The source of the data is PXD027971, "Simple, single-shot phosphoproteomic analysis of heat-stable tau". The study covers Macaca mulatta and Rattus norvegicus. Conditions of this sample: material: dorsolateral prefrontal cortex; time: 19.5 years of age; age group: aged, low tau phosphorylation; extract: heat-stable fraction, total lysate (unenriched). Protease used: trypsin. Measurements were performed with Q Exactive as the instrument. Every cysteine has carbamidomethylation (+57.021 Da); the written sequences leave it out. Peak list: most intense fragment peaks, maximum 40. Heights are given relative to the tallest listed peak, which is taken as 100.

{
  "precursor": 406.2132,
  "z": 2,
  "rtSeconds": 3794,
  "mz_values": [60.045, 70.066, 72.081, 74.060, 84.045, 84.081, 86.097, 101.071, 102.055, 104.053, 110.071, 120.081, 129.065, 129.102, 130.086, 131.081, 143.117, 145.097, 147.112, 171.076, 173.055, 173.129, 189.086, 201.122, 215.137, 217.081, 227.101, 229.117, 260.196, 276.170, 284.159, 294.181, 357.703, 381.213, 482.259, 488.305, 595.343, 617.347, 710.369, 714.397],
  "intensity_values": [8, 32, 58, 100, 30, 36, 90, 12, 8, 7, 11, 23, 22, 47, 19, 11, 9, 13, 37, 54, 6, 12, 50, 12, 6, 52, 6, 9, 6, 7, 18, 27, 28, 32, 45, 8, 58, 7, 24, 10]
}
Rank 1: TDLTSFK
Certainty: very strong
Alternative assignments: nothing close
Mods: none | Molecular formula: C36H58N8O13 | Calculated monoisotopic mass: 810.4123 Da | Share of listed intensity explained: 65% | Backbone bonds with an ion: 6 of 6 | Residues whose order the peaks leave open: none
Assigned peaks: {"60.045": "imm(S)", "74.060": "a1", "84.081": "imm(K-NH3)", "86.097": "imm(L/I)", "120.081": "imm(F)", "129.102": "y1-H2O", "130.086": "y1-NH3", "147.112": "y1", "189.086": "a2", "201.122": "int. DL-CO", "215.137": "int. LT", "217.081": "b2", "229.117": "int. DL", "276.170": "y2-H2O", "294.181": "y2", "381.213": "y3", "482.259": "y4", "595.343": "y5", "710.369": "y6"}